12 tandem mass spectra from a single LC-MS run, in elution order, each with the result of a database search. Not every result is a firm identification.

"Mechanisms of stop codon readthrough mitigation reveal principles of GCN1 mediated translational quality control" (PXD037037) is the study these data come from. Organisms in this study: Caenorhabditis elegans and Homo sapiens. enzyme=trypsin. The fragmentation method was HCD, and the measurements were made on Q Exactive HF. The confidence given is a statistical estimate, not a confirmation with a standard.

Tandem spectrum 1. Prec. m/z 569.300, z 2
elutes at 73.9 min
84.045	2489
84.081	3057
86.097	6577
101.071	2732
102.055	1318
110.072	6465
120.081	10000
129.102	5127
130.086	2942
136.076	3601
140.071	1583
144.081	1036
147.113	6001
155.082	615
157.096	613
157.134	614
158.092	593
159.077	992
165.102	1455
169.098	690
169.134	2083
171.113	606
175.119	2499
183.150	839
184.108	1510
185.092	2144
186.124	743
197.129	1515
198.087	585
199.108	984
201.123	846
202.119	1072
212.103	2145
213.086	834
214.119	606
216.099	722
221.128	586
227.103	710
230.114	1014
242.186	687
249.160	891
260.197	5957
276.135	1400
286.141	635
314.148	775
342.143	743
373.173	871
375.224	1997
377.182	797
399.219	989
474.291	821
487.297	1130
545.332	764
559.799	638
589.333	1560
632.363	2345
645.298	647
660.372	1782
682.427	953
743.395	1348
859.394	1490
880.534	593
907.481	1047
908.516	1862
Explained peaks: 147.113 y1; 260.197 y2; 375.224 y3; 474.291 y4; 545.332 y5; 632.363 y6; 907.481 y8; 230.114 b2; 377.182 b3; 129.102 y1-H2O; 130.086 y1-NH3; 242.186 y2-H2O; 743.395 y7-NH3; 212.103 b2-H2O; 213.086 b2-NH3; 645.298 b6-H2O; 859.394 b8-H2O; 101.071 a1; 202.119 a2; 559.799 parent-H2O++; 159.077 int. SA; 171.113 int. AV; 198.087 int. QS-H2O; 216.099 int. QS; 276.135 int. FQ; 286.141 int. AVD; 373.173 int. SAVD; 84.045 Q-NH3 immonium; 84.081 K-NH3 immonium; 86.097 L/I immonium; 120.081 F immonium
Sequences that fit:
- QTFQSAVDLK isolated at M+1	probable, 90%

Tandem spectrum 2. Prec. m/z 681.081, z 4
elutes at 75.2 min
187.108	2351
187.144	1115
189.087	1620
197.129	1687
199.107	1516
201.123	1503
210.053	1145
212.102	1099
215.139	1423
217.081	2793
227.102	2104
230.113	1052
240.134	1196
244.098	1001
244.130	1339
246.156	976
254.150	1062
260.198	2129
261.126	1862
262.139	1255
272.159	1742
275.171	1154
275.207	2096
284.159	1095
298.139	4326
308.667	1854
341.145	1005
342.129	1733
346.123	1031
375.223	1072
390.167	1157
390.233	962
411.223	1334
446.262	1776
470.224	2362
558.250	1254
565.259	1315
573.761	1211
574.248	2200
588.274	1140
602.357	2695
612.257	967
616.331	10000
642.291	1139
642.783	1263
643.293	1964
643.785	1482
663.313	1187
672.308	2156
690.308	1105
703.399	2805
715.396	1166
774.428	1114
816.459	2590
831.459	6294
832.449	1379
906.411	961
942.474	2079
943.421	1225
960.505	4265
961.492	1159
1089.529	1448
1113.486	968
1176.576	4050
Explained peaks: 275.207 y2; 390.233 y3; 616.331 y5; 308.667 y5++; 715.396 y6; 942.474 y19++; 261.126 b2; 390.167 b3; 690.308 b6; 187.108 y3-NH3++; 197.129 b2-CH4SO; 672.308 b6-H2O; 212.102 int. GPG; 342.129 int. PED; 470.224 int. PEDK
Sequences that fit:
- LM[Oxidation]ETQAFGPGYHGQGGTGVTVPEDKK isolated at M+1	probable, 90%

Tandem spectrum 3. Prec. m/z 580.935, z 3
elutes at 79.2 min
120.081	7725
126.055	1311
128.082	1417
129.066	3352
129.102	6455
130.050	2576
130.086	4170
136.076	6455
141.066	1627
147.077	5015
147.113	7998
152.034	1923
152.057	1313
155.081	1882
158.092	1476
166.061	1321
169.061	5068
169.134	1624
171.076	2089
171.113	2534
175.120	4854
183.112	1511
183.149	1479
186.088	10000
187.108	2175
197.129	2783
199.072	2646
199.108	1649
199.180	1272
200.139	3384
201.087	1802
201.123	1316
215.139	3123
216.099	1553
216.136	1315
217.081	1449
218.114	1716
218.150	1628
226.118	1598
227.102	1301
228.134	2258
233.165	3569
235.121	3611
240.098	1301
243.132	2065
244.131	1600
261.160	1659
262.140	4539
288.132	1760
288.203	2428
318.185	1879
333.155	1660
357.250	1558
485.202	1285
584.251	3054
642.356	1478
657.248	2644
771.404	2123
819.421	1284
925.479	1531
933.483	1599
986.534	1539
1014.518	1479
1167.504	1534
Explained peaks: 147.113 y1; 262.140 y2; 485.202 y7++; 1167.504 y9; 584.251 y9++; 186.088 b2; 333.155 b3; 129.102 y1-H2O; 130.086 y1-NH3; 244.131 y2-H2O; 169.061 b2-NH3; 158.092 a2; 226.118 int. GAP; 120.081 F immonium; 136.076 Y immonium
Sequences that fit:
- GQFLGAPTHYDYEN[Deamidated]K	favoured, 80%
- anything else	outside chance, 20%

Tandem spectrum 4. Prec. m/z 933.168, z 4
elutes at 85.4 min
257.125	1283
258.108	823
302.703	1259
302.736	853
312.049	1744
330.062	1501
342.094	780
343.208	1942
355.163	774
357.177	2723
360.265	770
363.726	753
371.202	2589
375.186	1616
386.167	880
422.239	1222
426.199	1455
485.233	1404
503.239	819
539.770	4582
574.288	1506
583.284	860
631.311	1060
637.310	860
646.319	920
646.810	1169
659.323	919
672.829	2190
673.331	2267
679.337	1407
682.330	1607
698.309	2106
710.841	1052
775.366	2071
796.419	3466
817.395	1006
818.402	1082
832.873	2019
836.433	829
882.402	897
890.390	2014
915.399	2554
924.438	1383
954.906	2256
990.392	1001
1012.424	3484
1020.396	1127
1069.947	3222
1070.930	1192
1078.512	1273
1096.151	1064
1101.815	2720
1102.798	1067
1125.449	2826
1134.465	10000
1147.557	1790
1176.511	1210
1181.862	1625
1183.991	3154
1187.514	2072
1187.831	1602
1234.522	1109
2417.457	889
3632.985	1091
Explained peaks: 343.208 y3; 1078.512 y9; 539.770 y9++; 646.810 y11++; 710.841 y12++; 775.366 y13++; 832.873 y14++; 890.390 y15++; 954.906 y16++; 1012.424 y17++; 1069.947 y18++; 1134.465 y19++; 1183.991 y20++; 1234.522 y21++; 1101.815 y28+++; 1187.514 y30+++; 426.199 b4; 1147.557 b10; 574.288 b10++; 631.311 b11++; 583.284 y5-H2O; 1176.511 y10-NH3; 1125.449 y19-H2O++; 672.829 b12-H2O++; 673.331 b12-NH3++; 258.108 int. QE; 357.177 int. LEN
Sequences that fit:
- APQEPRPELENTVEDDEDDEQVDGTRYEEPAR isolated at M+1	secure, 98%

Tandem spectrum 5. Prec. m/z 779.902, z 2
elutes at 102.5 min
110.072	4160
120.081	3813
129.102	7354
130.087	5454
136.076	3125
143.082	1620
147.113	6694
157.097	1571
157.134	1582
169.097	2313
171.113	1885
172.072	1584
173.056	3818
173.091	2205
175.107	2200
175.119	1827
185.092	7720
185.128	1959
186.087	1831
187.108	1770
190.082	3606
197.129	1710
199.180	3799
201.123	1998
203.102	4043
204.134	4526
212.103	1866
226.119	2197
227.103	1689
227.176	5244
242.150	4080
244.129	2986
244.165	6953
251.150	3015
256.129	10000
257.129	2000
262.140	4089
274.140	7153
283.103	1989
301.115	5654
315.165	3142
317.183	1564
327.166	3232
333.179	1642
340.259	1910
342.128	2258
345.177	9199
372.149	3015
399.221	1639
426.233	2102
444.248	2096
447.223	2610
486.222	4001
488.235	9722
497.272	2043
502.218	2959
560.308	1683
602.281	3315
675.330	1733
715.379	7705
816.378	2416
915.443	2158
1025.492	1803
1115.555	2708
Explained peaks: none made
Sequences that fit: unassigned

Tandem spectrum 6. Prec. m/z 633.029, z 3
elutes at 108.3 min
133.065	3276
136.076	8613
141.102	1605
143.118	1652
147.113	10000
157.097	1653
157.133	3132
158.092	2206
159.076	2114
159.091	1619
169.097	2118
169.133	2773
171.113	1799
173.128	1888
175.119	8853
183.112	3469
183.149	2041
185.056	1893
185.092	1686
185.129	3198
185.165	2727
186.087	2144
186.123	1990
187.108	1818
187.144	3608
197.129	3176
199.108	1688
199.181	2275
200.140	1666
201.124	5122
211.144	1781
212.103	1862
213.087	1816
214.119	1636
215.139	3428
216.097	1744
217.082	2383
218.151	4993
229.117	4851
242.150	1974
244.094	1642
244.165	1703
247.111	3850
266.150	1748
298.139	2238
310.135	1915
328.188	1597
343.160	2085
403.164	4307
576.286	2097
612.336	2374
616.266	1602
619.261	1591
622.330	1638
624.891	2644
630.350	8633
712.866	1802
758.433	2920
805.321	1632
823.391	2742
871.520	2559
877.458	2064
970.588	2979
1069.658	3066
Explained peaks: 147.113 y1; 218.151 y2; 630.350 y6; 758.433 y7; 871.520 y8; 970.588 y9; 1069.658 y10; 229.117 b2; 200.140 y2-H2O; 612.336 y6-H2O; 298.139 b3-H2O; 201.124 a2; 328.188 int. VEV; 343.160 int. NVE
Sequences that fit:
- LN[Deamidated]SANVEVVVIKPTVDAK	probable, 90%

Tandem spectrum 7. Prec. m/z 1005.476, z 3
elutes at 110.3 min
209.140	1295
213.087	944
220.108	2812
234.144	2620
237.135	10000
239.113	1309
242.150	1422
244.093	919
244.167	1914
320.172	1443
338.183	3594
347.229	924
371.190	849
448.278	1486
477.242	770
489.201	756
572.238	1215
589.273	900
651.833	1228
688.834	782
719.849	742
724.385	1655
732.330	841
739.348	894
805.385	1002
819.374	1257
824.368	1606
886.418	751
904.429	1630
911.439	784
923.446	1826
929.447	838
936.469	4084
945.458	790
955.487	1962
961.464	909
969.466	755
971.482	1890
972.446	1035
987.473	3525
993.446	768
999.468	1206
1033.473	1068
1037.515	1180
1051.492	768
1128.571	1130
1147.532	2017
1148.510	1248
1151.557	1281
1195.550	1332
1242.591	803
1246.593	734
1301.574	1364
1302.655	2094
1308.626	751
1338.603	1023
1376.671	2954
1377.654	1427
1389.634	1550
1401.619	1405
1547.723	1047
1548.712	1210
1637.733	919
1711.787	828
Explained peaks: 234.144 y2; 347.229 y3; 448.278 y4; 724.385 y6; 936.469 y8; 1037.515 y9; 1151.557 y10; 1376.671 y12; 688.834 y12++; 1547.723 y14; 886.418 y16++; 1338.603 y23++; 237.135 b2; 338.183 b3; 739.348 b6; 1242.591 b10; 1637.733 b14; 819.374 b14++; 320.172 b3-H2O; 209.140 a2; 999.468 parent-NH3+++; 213.087 int. PD; 239.113 int. HT; 242.150 int. LQ; 489.201 int. PDFE
Sequences that fit:
- VHTLQC[Carbamidomethyl]QFLDSHGNPQNTPDFETLSK isolated at M+1	probable, 90%

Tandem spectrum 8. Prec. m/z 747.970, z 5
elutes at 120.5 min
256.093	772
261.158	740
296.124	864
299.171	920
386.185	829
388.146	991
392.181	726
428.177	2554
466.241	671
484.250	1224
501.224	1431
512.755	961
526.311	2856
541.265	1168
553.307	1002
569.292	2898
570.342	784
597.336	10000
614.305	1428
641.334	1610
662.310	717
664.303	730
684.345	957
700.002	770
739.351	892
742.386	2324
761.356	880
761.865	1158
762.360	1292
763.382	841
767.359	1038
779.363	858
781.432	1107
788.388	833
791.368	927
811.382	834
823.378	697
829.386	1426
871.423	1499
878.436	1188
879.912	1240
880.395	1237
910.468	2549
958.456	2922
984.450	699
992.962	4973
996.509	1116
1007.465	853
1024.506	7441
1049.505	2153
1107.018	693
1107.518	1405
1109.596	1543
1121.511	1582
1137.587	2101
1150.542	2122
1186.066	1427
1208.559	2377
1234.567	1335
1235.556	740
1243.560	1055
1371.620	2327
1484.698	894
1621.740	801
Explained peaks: 526.311 y4; 641.334 y5; 742.386 y6; 871.423 y7; 958.456 y8; 1121.511 y9; 1208.559 y10; 1371.620 y11; 1484.698 y12; 1621.740 y13; 811.382 y13++; 541.265 y13+++; 879.912 y14++; 992.962 y16++; 662.310 y16+++; 1049.505 y17++; 700.002 y17+++; 1107.018 y18++; 1150.542 y19++; 767.359 y19+++; 1186.066 y20++; 484.250 b4; 597.336 b5; 299.171 b5++; 781.432 b7; 910.468 b8; 1024.506 b9; 512.755 b9++; 1137.587 b10; 569.292 b10++; 984.450 y16-NH3++; 1234.567 y21-NH3++; 466.241 b4-H2O; 1007.465 b9-NH3; 996.509 a9; 1109.596 a10; 388.146 int. NASD; 428.177 int. PSEN; 501.224 int. PEHH; 614.305 int. PEHHL; 1107.518 y18++ iso1
Sequences that fit:
- REPTLPSENILNASDLPEHHLYSYSETDTIHR isolated at M+1	probable, 95%

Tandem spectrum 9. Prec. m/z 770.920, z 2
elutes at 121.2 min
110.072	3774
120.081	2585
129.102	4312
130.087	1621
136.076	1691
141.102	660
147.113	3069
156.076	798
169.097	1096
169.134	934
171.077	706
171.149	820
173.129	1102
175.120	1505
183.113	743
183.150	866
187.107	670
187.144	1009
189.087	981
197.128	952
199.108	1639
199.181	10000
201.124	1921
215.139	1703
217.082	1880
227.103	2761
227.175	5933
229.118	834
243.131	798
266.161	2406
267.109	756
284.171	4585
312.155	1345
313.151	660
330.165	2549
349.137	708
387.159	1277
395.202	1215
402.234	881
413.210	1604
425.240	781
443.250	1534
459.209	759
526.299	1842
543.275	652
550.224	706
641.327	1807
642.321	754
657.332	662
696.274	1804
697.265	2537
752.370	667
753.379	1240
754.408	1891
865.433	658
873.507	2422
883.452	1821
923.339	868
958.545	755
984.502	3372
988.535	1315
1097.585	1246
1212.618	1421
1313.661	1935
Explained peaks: 147.113 y1; 284.171 y2; 413.210 y3; 526.299 y4; 641.327 y5; 754.408 y6; 883.452 y7; 984.502 y8; 1097.585 y9; 1212.618 y10; 1313.661 y11; 657.332 y11++; 227.175 b2; 443.250 b4; 129.102 y1-H2O; 130.087 y1-NH3; 266.161 y2-H2O; 395.202 y3-H2O; 865.433 y7-H2O; 425.240 b4-H2O; 199.181 a2; 187.144 int. LT-CO; 189.087 int. TD-CO; 197.128 int. LT-H2O; 201.124 int. DL-CO; 215.139 int. LT; 217.082 int. TD; 229.118 int. DL; 267.109 int. EH; 312.155 int. LTD-H2O; 330.165 int. LTD; 459.209 int. DLTE; 110.072 H immonium
Sequences that fit:
- LLTDLTEIDLEHK isolated at M+1	secure, 99%

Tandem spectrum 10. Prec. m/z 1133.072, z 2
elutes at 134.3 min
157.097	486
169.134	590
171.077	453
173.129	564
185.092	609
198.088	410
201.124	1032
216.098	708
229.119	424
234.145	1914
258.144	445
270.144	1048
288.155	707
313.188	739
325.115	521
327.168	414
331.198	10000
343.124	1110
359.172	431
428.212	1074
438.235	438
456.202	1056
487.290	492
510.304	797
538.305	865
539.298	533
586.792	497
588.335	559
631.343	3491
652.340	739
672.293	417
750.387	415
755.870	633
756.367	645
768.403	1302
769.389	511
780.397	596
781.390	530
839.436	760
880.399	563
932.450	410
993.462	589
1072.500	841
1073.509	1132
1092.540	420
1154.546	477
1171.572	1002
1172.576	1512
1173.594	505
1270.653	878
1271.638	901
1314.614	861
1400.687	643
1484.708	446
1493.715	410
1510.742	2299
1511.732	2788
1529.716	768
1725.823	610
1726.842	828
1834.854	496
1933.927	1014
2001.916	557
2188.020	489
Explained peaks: 234.145 y2; 331.198 y3; 487.290 y5; 588.335 y6; 1092.540 y10; 1725.823 y15; 201.124 b2; 288.155 b3; 538.305 b5; 652.340 b6; 780.397 b7; 1072.500 b9; 1171.572 b10; 1270.653 b11; 313.188 y3-H2O; 1173.594 y11-H2O; 270.144 b3-H2O; 1154.546 b10-NH3; 1510.742 b13-H2O; 755.870 b13-H2O++; 756.367 b13-NH3++; 880.399 b15-NH3++; 173.129 a2; 510.304 a5; 157.097 int. GV; 185.092 int. PS; 229.119 int. EV; 258.144 int. TGV; 1073.509 b9 iso1; 1172.576 b10 iso1
Sequences that fit:
- SLSLHNQYEVVEEFTGVPSK isolated at M+2	probable, 95%

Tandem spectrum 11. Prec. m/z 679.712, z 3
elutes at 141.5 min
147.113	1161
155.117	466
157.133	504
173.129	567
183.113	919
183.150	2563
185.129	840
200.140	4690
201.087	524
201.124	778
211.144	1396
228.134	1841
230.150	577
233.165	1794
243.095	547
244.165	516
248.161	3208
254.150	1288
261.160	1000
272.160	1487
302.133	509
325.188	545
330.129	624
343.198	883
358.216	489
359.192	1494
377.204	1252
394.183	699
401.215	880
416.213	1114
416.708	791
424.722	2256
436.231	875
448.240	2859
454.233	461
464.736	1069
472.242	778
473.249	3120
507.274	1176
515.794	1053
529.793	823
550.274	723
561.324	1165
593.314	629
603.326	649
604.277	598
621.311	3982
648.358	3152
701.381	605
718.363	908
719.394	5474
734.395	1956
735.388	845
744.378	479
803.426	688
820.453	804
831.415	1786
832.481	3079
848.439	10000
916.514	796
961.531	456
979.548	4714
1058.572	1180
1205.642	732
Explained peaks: none made
Sequences that fit: none found

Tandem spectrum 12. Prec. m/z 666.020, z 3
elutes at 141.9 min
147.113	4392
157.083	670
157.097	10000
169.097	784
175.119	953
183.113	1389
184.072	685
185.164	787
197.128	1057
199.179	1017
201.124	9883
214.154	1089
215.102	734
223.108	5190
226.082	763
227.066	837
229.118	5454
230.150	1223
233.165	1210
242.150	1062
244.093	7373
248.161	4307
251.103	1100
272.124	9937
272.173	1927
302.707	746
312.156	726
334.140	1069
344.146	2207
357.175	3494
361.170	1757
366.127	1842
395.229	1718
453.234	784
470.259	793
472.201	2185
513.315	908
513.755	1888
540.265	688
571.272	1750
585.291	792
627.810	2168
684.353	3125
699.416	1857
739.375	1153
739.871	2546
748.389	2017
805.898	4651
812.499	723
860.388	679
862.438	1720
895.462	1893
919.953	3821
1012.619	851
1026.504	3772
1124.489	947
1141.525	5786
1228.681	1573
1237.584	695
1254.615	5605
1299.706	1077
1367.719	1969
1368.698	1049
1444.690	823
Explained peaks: 175.119 y1; 272.173 y2; 513.315 y4; 699.416 y5; 812.499 y6; 1012.619 y8; 1228.681 y10; 251.103 b2; 366.127 b3; 223.108 a2
Sequences that fit:
- SYDAFIASESLIK[Carboxymethyl]QIPR	uncertain, 40%
- anything else	uncertain, 60%